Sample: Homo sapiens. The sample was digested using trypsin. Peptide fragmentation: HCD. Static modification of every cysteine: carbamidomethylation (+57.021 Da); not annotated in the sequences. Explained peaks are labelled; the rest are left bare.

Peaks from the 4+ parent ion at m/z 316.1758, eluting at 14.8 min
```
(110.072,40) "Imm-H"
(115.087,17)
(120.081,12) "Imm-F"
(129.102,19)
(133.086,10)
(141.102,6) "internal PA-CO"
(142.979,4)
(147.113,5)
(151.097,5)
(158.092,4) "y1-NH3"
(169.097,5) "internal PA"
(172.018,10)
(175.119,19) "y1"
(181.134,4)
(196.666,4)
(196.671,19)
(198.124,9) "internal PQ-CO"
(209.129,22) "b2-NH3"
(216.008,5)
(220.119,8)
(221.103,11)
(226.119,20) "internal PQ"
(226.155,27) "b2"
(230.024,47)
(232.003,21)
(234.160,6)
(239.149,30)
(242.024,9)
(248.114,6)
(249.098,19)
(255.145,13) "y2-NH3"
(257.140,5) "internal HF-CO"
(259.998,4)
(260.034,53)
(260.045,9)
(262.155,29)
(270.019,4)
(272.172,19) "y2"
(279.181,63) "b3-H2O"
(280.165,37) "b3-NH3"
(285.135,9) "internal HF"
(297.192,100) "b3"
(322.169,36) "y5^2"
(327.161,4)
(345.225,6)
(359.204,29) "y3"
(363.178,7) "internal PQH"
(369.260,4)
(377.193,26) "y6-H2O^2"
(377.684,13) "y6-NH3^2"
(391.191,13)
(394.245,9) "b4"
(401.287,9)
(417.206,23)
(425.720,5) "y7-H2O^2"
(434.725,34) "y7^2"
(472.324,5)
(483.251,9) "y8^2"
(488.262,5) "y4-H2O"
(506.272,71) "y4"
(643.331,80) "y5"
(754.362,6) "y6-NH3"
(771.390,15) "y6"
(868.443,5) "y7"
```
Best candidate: KPAPPQHFSPR
Certainty: 99%
Calculated mass: 1260.6727 Da | Explained intensity: 64% | Bonds covered: 9 of 10 | Source protein: Ubiquitin carboxyl-terminal hydrolase 36 (USP36, Q9P275) | Precursor neutral mass: 1260.674 Da